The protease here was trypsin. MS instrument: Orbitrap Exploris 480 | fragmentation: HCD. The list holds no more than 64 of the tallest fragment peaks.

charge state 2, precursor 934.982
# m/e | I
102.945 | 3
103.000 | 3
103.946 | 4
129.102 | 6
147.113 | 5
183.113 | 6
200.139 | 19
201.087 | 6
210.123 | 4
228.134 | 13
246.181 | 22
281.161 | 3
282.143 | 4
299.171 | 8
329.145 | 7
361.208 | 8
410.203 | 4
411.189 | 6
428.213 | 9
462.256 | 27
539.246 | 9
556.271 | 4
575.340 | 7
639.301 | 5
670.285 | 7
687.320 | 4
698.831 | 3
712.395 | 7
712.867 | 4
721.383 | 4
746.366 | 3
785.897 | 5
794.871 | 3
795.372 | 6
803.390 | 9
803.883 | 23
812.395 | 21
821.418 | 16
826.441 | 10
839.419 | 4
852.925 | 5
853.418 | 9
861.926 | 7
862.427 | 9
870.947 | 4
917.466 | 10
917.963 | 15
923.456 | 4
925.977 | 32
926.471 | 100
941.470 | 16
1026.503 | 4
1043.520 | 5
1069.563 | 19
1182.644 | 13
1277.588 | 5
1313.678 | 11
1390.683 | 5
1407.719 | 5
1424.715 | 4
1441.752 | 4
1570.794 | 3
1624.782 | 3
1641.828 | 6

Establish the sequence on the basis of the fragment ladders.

Precursor neutral mass is 1867.949 Da (m/z 934.982, charge state 2+).

y ions: C-terminus first, starting mass water plus a proton (19.018):
y1 147.113: +128.095 = K
y2 246.181: +99.068 = V
y3 361.208: +115.027 = D
y4 462.256: +101.048 = T
y5 575.340: +113.084 = L/I
y6 712.395: +137.055 = H
y7 826.441: +114.046 = N
y8 941.470: +115.029 = D
y9 1069.563: +128.093 = K
y10 1182.644: +113.081 = L/I
y11 1313.678: +131.034 = M
y12 1441.752: +128.074 = Q
y13 1570.794: +129.042 = E
y14 1641.828: +71.034 = A
Interval from the last y ion to the full peptide (MH+): 227.13 = perhaps A + R, or L/I + N, or Q + V (order unknown)

The b ions, taken from the N-terminus, build up from a proton (1.007):
b2 228.134: +227.127 = perhaps A + R, or L/I + N, or Q + V (order unknown)
b3 299.171: +71.037 = A
b4 428.213: +129.042 = E
b5 556.271: +128.058 = Q
b6 687.320: +131.049 = M
b? 1043.520: +356.200 = unidentified residues
b? 1407.719: +364.199 = unidentified residues

From these steps alone: [227.127]AEQMLKDNHLTDVK. Leu and Ile weigh the same, so both are written L.

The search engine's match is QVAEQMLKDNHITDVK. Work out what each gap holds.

QV weighs 227.127, for the gap of 227.127.
Total: 1867.946 Da calculated, 1867.949 Da from the precursor.

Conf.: very strong, 99%
Fragment annotation:
m/z 129.10: y1-H2O
m/z 147.11: y1
m/z 200.14: a2
m/z 201.09: int. AE
m/z 210.12: b2-H2O
m/z 228.13: b2
m/z 246.18: y2
m/z 281.16: b3-H2O
m/z 282.14: b3-NH3
m/z 299.17: b3
m/z 329.15: int. AEQ
m/z 361.21: y3
m/z 410.20: b4-H2O
m/z 411.19: b4-NH3
m/z 428.21: b4
m/z 462.26: y4
m/z 539.25: b5-NH3
m/z 556.27: b5
m/z 575.34: y5
m/z 639.30: b11-NH3(2+)
m/z 670.29: b6-NH3
m/z 687.32: b6
m/z 712.40: y6
m/z 712.87: y12-NH3(2+)
m/z 721.38: y12(2+)
m/z 746.37: b13-NH3(2+)
m/z 785.90: y13(2+)
m/z 803.39: b14-H2O(2+)
m/z 803.88: b14-NH3(2+)
m/z 812.40: b14(2+)
m/z 821.42: y14(2+)
m/z 826.44: y7
m/z 852.93: b15-H2O(2+)
m/z 853.42: b15-NH3(2+)
m/z 861.93: b15(2+)
m/z 862.43: b15(2+)+i
m/z 870.95: y15(2+)
m/z 923.46: y8-H2O
m/z 925.98: parent-H2O(2+)
m/z 926.47: parent-NH3(2+)
m/z 941.47: y8
m/z 1026.50: b9-NH3
m/z 1043.52: b9
m/z 1069.56: y9
m/z 1182.64: y10
m/z 1277.59: b11-NH3
m/z 1313.68: y11
m/z 1390.68: b12-NH3
m/z 1407.72: b12
m/z 1424.72: y12-NH3
m/z 1441.75: y12
m/z 1570.79: y13
m/z 1624.78: y14-NH3
m/z 1641.83: y14